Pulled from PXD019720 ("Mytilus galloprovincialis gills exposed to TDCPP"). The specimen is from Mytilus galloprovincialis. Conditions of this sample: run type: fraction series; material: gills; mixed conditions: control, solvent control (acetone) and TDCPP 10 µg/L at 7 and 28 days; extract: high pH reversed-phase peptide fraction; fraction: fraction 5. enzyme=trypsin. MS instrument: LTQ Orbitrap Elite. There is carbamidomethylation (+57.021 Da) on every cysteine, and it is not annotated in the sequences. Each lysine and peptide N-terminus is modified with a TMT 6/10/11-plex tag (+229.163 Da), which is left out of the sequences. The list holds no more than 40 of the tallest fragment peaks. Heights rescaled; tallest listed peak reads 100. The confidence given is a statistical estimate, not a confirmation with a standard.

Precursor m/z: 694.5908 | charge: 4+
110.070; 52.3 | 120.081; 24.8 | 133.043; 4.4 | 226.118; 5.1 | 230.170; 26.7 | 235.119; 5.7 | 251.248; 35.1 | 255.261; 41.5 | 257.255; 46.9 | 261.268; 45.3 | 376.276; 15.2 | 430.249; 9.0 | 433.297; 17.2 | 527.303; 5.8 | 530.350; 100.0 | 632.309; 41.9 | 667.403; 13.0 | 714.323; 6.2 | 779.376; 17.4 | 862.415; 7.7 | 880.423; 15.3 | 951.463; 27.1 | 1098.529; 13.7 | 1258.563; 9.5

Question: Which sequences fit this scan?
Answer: DATDFTAFCHPQTCQVHPGK
Probability correct: 99%

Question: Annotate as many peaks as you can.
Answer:
110.070: H immonium
120.081: F immonium
133.043: C(cam) immonium
226.118: internal-PQ
230.170: tag ion
235.119: internal-HP
376.276: y1
433.297: y2
530.350: y3
632.309: b4
667.403: y4
714.323: internal-PQTCQV
779.376: b5
862.415: b6-H2O
880.423: b6
951.463: b7
1098.529: b8
1258.563: b9

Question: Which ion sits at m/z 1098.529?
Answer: What appears at m/z 1098.529 is b8, namely the first 8 residues (DATDFTAF), charge 1+.